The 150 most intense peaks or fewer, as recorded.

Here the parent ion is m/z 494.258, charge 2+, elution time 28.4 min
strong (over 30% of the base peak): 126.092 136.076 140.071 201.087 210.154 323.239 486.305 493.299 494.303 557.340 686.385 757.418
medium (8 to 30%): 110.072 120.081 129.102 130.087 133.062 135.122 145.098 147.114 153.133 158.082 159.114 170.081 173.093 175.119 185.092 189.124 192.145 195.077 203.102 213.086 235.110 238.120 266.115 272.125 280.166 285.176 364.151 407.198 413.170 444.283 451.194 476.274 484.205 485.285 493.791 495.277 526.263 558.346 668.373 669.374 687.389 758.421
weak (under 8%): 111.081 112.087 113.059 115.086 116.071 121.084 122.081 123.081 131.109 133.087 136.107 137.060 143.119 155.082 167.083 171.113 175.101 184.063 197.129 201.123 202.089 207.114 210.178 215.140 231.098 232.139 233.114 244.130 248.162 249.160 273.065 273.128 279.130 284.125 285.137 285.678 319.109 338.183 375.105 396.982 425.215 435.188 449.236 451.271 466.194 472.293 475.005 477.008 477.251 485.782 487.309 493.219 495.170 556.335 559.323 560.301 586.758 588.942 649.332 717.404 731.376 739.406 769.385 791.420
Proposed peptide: ETAEAYLGK[Label:13C(6)]
ID confidence: 99%
Modifications: a heavy SILAC label on K9; Theoretical neutral mass: 986.5016 Da; Explained intensity: 38%; Bond coverage: 7 of 8; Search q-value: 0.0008; Source protein: Endoplasmic reticulum chaperone BiP (Hspa5, P20029); Location: 156-164; Taxon: Mus musculus; Observed mass: 986.501 Da; Order taken from the database: E1-T2
Interpreted peaks: y(1) (153.13), y(2) (210.15), y(3) (323.24), y(4) (486.31), y(5) (557.34), y(6) (686.39), y(7) (757.42), b(2) (231.10), y(1)-H2O (135.12), y(1)-NH3 (136.11), y(2)-H2O (192.15), y(6)-H2O (668.37), y(7)-H2O (739.41), b(2)-H2O (213.09), b(3)-H2O (284.13), b(4)-H2O (413.17), b(5)-H2O (484.21), a(2) (203.10), int AEA (272.13), int EAY (364.15), int AEAY (435.19), Y immonium (136.08), int AEA+i (273.13), y(4)+i (487.31), y(5)+i (558.35), y(6)-H2O+i (669.37), y(6)+i (687.39), y(7)+i (758.42)

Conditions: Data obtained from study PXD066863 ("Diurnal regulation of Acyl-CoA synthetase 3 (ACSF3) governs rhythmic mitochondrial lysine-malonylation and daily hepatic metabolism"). Organism(s): Mus musculus. Sample details: material: liver; genotype: Acsf3 knockdown (sh-Acsf3); time: 21 hour; extract: anti-malonyl-lysine antibody enrichment; spike-in: heavy SILAC liver reference mix. Protease: trypsin. Instrument used: Orbitrap Exploris 480. Fragmentation used: HCD.